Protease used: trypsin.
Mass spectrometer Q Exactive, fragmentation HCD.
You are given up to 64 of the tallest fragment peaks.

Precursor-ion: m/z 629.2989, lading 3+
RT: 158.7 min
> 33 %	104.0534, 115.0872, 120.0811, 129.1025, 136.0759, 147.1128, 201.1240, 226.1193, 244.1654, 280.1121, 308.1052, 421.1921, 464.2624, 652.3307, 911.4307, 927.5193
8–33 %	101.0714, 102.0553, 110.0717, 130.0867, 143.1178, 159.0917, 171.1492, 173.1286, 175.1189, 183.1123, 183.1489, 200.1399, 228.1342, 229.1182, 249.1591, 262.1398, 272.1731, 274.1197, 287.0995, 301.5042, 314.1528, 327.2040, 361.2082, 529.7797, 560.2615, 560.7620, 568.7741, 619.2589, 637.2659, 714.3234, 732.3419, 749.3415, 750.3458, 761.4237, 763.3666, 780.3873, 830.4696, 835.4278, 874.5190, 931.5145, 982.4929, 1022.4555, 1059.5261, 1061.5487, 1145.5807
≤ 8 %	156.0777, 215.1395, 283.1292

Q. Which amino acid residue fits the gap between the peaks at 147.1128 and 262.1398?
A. The match is aspartate (D): gap 115.0270, residue mass 115.0269.

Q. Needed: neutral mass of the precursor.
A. 1884.875 Da [(m/z − 1.00728) × 3].

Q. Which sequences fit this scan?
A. C[Carbamidomethyl]FISELPQMQGSFVDK [0.99]

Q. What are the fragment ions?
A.
m/z 101.07: immonium Q
m/z 102.06: immonium E
m/z 104.05: immonium M
m/z 120.08: immonium F
m/z 129.10: y(1)-H2O
m/z 130.09: y(1)-NH3
m/z 147.11: y(1)
m/z 262.14: y(2)
m/z 280.11: a(2)
m/z 308.11: b(2)
m/z 361.21: y(3)
m/z 421.19: b(3)
m/z 560.26: y(10)-NH3++
m/z 568.77: y(10)++
m/z 619.26: b(5)-H2O
m/z 637.27: b(5)
m/z 652.33: y(6)
m/z 732.34: b(6)-H2O
m/z 750.35: b(6)
m/z 763.37: y(7)-NH3
m/z 780.39: y(7)
m/z 911.43: y(8)
m/z 1022.46: y(9)-NH3

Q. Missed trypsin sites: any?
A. No.

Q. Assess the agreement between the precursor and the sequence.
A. The m/z should be 629.2989 in theory, so the error is -0.1 ppm.

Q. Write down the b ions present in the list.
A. b2, b3, b5 and b6.